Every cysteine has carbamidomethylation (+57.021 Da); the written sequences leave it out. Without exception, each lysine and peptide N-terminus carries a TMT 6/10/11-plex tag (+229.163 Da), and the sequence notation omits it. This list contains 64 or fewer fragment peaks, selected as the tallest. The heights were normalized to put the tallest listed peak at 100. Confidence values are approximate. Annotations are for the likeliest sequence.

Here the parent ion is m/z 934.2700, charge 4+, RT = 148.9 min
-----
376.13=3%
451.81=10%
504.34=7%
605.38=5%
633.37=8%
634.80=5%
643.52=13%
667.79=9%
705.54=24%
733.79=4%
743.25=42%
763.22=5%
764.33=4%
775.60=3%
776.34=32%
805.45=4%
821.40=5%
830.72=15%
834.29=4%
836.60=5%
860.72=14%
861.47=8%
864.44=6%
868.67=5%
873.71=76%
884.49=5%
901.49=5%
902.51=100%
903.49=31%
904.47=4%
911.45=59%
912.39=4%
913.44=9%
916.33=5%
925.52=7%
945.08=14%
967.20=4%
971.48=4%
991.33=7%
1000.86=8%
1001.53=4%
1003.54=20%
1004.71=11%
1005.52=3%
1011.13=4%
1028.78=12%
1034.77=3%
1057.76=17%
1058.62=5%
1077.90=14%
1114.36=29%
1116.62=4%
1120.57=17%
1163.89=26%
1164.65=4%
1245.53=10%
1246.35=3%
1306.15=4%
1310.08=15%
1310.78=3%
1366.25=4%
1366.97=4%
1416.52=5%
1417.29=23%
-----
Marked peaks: 376.13: y1 +K; 504.34: y2 +Q; 633.37: y3 +E; 805.45: y5 +TA; 902.51: y6 +P; 451.81: y6²⁺; 1003.54: y7 +T; 1116.62: y8 +L; 643.52: b5²⁺; 836.60: b9²⁺; 667.79: b12³⁺ +DDV; 1057.76: b13²⁺ +L; 1114.36: b14²⁺ +I; 743.25: b14³⁺; 1163.89: b15²⁺ +V; 776.34: b15³⁺; 830.72: b16³⁺ +Y; 1310.08: b17²⁺ +E; 873.71: b17³⁺; 1366.25: b18²⁺ +L; 911.45: b18³⁺; 945.08: b19³⁺ +T; 1077.90: b23³⁺; 1120.57: b24³⁺ +Q; 884.49: y6-H2O; 1245.53: y9 or b16²⁺; 903.49: y6 isotope; 1004.71: y7 isotope
Candidate: KKPEDSPSDDDVLIVYELTPTAEQK
Confidence: confident
Theoretical neutral mass: 3733.0485 Da
Precursor mass error: +0.6 ppm
Intensity explained: 73%
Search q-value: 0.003
Organism: Homo sapiens
Order not shown by the fragments: K1-D5, S6-D9, D10-V12, T21-A22

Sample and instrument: Species of origin: Homo sapiens. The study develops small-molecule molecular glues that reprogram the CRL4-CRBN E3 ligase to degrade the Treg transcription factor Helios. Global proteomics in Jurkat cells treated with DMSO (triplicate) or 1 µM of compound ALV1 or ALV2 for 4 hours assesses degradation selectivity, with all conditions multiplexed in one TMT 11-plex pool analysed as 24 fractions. Digestion enzyme: trypsin. The mass spectrometer used was Orbitrap Fusion Lumos, with CID as the fragmentation method. MS2 resolution: low (0.5 m/z tolerance).